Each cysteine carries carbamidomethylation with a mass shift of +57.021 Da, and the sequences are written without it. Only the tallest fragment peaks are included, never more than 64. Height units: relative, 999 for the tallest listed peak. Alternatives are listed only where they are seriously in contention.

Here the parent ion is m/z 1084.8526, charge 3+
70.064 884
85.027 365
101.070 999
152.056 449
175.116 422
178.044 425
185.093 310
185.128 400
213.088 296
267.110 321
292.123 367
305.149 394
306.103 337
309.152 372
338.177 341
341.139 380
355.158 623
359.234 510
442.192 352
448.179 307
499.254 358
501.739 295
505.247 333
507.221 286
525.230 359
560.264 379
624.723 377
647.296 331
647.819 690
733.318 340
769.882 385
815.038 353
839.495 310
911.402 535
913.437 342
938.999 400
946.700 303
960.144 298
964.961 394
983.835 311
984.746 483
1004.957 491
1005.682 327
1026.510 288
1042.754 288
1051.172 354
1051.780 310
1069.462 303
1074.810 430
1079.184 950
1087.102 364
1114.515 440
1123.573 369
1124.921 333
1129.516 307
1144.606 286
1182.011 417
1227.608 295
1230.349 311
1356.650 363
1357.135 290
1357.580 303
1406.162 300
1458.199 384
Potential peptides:
1. DPQTTQELLTTLQDASESPGENCQHLLAR, 90%
Chemical formula: C134H218N40O52S | Calculated monoisotopic mass: 3251.5364 Da | Bonds covered: 8 of 28 | Neutral mass: 3251.536 Da
Matched peaks: imm. Q = 101.070, parent-17^3 = 1079.184, imm. P = 70.064, y(11)^2 = 647.819, y(3) = 359.234, y(1) = 175.116, b(3) = 341.139, b(5)-18 = 525.230, b(4) = 442.192, b(8) = 913.437, a(2) = 185.093, y(25)^2 = 1406.162, b(2) = 213.088, b(9) = 1026.510

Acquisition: In terms of species, the sample is from Sus scrofa domesticus. Sample conditions: strain: Large White x Landrace crossbred sows; time: day 6 after onset of estrus or insemination; method: Agilent 6550 Q-TOF, reversed-phase C18, positive ESI, auto MS/MS. Proteins were cut into peptides with trypsin. Ions fragmented via CID.